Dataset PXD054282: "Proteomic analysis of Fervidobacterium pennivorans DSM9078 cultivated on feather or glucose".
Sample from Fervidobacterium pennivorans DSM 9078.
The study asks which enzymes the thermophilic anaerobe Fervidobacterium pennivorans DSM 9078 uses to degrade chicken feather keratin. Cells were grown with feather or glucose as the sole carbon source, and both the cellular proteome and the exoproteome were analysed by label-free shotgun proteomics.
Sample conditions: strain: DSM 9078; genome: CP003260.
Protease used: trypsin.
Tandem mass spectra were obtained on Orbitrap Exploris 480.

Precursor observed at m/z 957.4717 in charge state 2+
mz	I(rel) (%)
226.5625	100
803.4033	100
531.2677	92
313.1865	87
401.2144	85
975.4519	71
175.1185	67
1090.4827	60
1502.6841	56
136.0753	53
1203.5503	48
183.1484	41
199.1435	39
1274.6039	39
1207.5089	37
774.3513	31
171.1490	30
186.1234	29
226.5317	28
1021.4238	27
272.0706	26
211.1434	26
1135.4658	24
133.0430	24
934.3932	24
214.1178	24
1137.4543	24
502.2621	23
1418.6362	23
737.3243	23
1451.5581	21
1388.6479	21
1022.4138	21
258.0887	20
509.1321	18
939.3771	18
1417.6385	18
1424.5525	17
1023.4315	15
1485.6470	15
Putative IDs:
#1 VVNVNNALDGDGPFTPER - 0.99
Formula: C82H128N24O29; Error: +0.5 ppm; Explained intensity: 51%; Bonds covered: 12 of 17; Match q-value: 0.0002; Neutral mass: 1912.929 Da
Assignments: a2 at 171.1490; y1 at 175.1185; internal VN-CO at 186.1234; b2 at 199.1435; internal VN at 214.1178; b3 at 313.1865; y3 at 401.2144; y4 at 502.2621; y7 at 803.4033; y9 at 975.4519; y10 at 1090.4827; y11 at 1203.5503; y12 at 1274.6039; y13 at 1388.6479; y14-NH3 at 1485.6470; y14 at 1502.6841